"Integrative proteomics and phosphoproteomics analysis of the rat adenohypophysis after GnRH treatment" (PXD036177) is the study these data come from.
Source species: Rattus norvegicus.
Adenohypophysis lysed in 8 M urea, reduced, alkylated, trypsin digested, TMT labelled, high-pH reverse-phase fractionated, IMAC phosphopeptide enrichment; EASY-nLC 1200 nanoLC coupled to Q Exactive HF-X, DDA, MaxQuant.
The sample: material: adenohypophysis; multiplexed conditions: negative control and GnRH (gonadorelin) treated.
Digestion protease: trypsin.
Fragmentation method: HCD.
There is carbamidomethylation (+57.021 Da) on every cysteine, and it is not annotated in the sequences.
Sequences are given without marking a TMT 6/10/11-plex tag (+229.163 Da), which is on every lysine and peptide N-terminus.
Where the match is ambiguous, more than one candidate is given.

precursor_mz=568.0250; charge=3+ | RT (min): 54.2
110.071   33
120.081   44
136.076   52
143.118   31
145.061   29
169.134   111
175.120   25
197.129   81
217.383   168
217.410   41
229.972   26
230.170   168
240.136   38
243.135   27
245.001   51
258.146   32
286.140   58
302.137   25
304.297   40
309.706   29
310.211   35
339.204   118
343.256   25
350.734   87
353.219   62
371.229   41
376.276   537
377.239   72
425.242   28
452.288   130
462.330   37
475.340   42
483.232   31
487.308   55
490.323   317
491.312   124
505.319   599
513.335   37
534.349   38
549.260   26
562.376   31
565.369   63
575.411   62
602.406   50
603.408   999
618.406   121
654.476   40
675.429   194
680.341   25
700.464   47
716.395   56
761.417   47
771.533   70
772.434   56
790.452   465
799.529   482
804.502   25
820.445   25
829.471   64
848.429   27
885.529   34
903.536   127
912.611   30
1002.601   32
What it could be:
#1 FLIPVLN(deam)GLEK | 0.99
Modifications: deamidation on N7
Formula: C76[13C]8H138N14[15N]2O20
Mass error: +2.9 ppm
Backbone bonds with an ion: 10 of 10
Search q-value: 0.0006
Neutral mass: 1701.053 Da
Interpreted peaks: 376.276 y1+ | 505.319 y2+ | 618.406 y3+ | 309.706 y3++ | 675.429 y4+ | 790.452 y5+ | 903.536 y6+ | 1002.601 y7+ | 377.239 b1+ | 490.323 b2+ | 603.408 b3+ | 700.464 b4+ | 799.529 b5+ | 912.611 b6+ | 487.308 y2-H2O+ | 885.529 y6-H2O+ | 462.330 a2+ | 575.411 a3+ | 771.533 a5+ | 169.134 internal PV-CO | 197.129 internal PV | 243.135 internal LE | 286.140 internal LN(deam)G | 310.211 internal IPV | 425.242 internal PVLN(deam) | 120.081 imm F | 230.170 whole tag